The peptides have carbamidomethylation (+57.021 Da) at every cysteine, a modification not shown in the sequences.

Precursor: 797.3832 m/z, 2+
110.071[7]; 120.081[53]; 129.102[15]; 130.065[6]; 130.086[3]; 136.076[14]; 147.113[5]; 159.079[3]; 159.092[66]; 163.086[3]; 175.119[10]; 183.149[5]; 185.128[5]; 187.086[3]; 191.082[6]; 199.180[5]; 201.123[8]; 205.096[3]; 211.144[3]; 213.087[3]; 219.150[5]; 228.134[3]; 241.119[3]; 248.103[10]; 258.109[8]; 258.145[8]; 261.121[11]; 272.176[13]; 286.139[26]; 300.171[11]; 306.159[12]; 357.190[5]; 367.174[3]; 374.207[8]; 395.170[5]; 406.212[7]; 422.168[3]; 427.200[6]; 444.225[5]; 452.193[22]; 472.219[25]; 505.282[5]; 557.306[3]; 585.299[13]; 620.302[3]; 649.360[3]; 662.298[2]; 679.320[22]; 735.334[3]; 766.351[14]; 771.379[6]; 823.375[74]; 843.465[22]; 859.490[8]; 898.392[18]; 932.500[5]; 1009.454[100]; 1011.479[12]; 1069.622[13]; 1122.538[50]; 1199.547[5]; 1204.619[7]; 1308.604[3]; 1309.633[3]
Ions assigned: 175.119: y1; 306.159: y2; 679.320: y5; 766.351: y6; 823.375: y7; 1009.454: y8; 1122.538: y9; 1308.604: y10; 286.139: b3; 472.219: b4; 585.299: b5; 771.379: b6; 662.298: y5-NH3; 258.145: a3; 444.225: a4; 557.306: a5; 272.176: internal-LW-CO; 300.171: internal-LW; 357.190: internal-GLW; 120.081: immonium F; 159.092: immonium W
Sequence: DGLWLWGSPFEMR (0.99)
Formula: C75H104N18O19S; Calculated monoisotopic mass: 1592.7446 Da; Cleavages seen: 8 of 12; Taxon: Nematostella vectensis; Observed mass: 1592.752 Da

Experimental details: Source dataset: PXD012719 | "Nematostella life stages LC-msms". Sample: Nematostella vectensis. The protease used was trypsin. The data come from Q Exactive. The peak lists were processed by MaxQuant, which moves fragments of known charge to their 1+ m/z.